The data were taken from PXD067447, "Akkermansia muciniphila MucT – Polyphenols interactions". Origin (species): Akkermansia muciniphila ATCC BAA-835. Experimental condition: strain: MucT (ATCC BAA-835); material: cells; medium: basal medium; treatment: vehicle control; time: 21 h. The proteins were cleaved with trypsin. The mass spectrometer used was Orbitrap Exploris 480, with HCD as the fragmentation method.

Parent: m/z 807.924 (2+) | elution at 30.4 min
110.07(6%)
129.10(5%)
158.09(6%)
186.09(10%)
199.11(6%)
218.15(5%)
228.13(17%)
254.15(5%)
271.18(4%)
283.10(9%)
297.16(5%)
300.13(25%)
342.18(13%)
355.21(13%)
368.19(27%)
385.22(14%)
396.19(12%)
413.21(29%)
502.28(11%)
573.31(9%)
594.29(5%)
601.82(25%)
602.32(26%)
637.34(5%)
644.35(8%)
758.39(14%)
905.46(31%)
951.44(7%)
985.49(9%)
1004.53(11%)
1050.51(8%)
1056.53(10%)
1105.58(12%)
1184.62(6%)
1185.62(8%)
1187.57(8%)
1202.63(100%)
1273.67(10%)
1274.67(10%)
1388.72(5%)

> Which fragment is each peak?
110.07 imm H; 129.10 y(1)-H2O; 158.09 int NA-CO; 186.09 int NA; 199.11 int PT; 218.15 y(2); 228.13 b(3); 342.18 b(4); 355.21 y(3); 385.22 a(5); 396.19 b(5)-NH3; 413.21 b(5); 502.28 y(4); 573.31 y(5); 594.29 b(7)-NH3; 601.82 y(11)++; 602.32 y(11)++ iso1; 637.34 y(12)++; 644.35 y(6); 758.39 y(7); 905.46 y(8); 1004.53 y(9); 1105.58 y(10); 1184.62 y(11)-H2O; 1185.62 y(11)-H2O iso1; 1202.63 y(11); 1273.67 y(12); 1274.67 y(12) iso1

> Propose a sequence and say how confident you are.
GGINAPTVFNAAFHAK [99%]

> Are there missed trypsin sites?
Count: 0.

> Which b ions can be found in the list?
b3, b4 and b5.

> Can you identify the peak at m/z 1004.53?
The signal at m/z 1004.53 is annotated y(9): the last 9 residues (VFNAAFHAK), charge 1+.

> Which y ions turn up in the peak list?
y2, y3, y4, y5, y6, y7, y8, y9, y10, y11 and y12.